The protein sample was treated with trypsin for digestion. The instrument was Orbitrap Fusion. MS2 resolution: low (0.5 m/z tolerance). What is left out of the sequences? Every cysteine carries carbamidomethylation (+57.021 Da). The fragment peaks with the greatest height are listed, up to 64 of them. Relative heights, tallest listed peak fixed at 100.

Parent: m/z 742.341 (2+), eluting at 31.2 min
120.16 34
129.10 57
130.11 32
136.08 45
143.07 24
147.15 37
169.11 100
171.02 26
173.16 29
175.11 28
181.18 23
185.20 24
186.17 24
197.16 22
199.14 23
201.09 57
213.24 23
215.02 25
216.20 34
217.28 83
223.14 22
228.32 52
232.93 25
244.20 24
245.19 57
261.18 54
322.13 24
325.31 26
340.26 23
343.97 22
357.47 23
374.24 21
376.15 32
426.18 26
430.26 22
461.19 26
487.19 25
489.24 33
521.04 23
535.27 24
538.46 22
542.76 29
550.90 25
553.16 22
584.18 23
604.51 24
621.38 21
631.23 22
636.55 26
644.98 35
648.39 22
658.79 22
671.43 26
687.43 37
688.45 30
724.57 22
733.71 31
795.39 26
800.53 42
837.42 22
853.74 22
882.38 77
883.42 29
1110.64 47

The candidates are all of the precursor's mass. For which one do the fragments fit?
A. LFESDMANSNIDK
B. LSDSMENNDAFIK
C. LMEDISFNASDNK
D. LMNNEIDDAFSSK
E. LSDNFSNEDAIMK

C (LMEDISFNASDNK). Totals of matched b and y ions: 3 for A, 2 for B, 10 for C, 3 for D and 3 for E.

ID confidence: 0.99
Peak assignments: y1 +K = 147.15 | y2 +N = 261.18 | y3 +D = 376.15 | y6 +NAS = 648.39 | y7 +F = 795.39 | y8 +S = 882.38 | y10 +DI = 1110.64 | b2 +LM = 245.19 | b3 +E = 374.24 | b4 +D = 489.24 | y1-H2O = 129.10 | y2-NH3 = 244.20 | b6-H2O = 671.43 | a2 = 217.28 | a4 = 461.19 | precursor-H2O 2+ = 733.71 | imm. F = 120.16 | y8 M+1 = 883.42